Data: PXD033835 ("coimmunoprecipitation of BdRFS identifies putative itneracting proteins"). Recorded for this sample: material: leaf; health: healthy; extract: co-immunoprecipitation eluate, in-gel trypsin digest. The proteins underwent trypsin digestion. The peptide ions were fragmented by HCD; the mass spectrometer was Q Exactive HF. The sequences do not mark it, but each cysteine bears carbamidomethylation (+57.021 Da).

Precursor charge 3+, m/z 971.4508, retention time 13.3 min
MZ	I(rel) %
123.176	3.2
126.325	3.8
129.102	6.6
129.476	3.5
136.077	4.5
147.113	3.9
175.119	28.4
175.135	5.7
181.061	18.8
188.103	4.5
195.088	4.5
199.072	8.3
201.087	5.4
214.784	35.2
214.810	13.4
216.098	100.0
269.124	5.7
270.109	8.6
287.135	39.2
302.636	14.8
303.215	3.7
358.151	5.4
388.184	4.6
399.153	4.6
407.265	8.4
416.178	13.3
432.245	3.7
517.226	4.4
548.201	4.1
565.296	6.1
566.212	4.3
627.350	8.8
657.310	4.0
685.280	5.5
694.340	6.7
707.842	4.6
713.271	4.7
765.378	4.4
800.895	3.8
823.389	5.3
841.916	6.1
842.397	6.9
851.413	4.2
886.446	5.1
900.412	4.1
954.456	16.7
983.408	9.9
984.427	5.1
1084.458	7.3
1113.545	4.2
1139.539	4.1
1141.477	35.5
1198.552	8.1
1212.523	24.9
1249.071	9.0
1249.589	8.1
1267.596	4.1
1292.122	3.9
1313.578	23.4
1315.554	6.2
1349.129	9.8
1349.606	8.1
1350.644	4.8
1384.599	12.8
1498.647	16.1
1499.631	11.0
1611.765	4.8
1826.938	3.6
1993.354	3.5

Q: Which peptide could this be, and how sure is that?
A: SQAETGEIKGHYLNATAGTCEEMMKR (99%)

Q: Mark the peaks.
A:
  175.119 y1
  303.215 y2
  565.296 y4
  694.340 y5
  823.389 y6
  983.408 y7
  1084.458 y8
  1141.477 y9
  1212.523 y10
  1313.578 y11
  1384.599 y12
  1498.647 y13
  1198.552 y21++
  1249.071 y22++
  1349.129 y24++
  216.098 b2
  287.135 b3
  416.178 b4
  517.226 b5
  707.842 b13++
  886.446 b17++
  199.072 b2-NH3
  269.124 b3-H2O
  270.109 b3-NH3
  399.153 b4-NH3
  685.280 b7-H2O
  841.916 b16-H2O++
  842.397 b16-NH3++
  188.103 a2
  388.184 a4
  195.088 int. GH
  201.087 int. AE
  358.151 int. GHY
  136.077 Y immonium

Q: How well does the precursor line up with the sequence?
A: That is an error of +1.5 ppm, since the calculated m/z is 971.4494.

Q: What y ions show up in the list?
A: y1, y2, y4, y5, y6, y7, y8, y9, y10, y11, y12, y13, y21, y22 and y24.